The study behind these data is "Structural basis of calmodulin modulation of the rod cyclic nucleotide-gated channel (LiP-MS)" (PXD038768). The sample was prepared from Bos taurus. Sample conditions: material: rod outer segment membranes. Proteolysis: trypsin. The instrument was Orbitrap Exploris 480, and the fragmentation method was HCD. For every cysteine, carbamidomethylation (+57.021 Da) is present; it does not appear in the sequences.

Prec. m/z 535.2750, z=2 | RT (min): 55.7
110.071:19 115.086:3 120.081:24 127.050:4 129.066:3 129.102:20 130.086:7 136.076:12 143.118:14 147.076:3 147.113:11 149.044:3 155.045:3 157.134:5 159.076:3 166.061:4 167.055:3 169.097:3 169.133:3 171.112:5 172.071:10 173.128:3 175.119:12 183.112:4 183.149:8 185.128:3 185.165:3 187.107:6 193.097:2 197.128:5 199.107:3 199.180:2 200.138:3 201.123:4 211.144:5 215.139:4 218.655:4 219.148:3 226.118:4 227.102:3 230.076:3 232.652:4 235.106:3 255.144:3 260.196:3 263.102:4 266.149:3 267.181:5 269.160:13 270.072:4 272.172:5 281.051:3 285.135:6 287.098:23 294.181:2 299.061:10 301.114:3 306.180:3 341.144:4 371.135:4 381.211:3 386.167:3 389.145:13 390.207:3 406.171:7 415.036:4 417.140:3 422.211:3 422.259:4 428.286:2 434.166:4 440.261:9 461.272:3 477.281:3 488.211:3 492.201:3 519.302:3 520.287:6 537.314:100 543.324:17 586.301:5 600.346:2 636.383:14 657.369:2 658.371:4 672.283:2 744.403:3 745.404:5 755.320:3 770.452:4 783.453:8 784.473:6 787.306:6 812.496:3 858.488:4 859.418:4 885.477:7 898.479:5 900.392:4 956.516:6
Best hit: GNDFVPPAPR, 99%
Modifications: none; Formula: C48H72N14O14; Calculated monoisotopic mass: 1068.5352 Da; Mass error: +0.2 ppm; Bonds covered: 7 of 9; Specificity: one end was not made by the enzyme
Labelled peaks:
y5	537.314
immonium F	120.081
b3	287.098
y6	636.383
y5++	269.160
y1	175.119
b2	172.071
y4	440.261
y7	783.453
a4	406.171
y5-NH3	520.287
y2	272.172
y8	898.479
b4	434.166
b3-NH3	270.072
b2-NH3	155.045
int(PPA)	266.149
y2-NH3	255.144
b4-NH3	417.140
int(VPP)	294.181